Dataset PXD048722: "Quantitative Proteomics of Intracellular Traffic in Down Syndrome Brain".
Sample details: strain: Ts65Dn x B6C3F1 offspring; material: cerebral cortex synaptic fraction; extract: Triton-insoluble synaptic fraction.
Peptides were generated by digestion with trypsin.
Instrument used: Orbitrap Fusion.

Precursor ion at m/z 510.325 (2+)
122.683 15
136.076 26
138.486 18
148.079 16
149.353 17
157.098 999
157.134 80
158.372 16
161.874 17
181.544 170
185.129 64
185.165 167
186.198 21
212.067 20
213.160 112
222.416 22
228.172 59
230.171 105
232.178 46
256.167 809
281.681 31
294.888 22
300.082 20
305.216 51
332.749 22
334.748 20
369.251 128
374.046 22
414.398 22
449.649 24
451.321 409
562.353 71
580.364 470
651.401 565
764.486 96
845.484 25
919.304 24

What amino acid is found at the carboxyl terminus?
K, that is, lysine.

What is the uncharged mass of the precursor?
1018.635 Da, calculated as (m/z − 1.00728) × 2.

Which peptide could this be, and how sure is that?
* IAAIAEK[TMTpro] (0.98)

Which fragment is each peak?
| m/z | ion |
|---|---|
| 157.13 | a2 |
| 185.13 | b2 |
| 228.17 | a3 |
| 256.17 | b3 |
| 305.22 | intact tag |
| 369.25 | b4 |
| 451.32 | y1 |
| 562.35 | y2-H2O |
| 580.36 | y2 |
| 651.40 | y3 |
| 764.49 | y4 |

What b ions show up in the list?
b2, b3 and b4.

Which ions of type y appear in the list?
y1, y2, y3 and y4.

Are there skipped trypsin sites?
None were missed.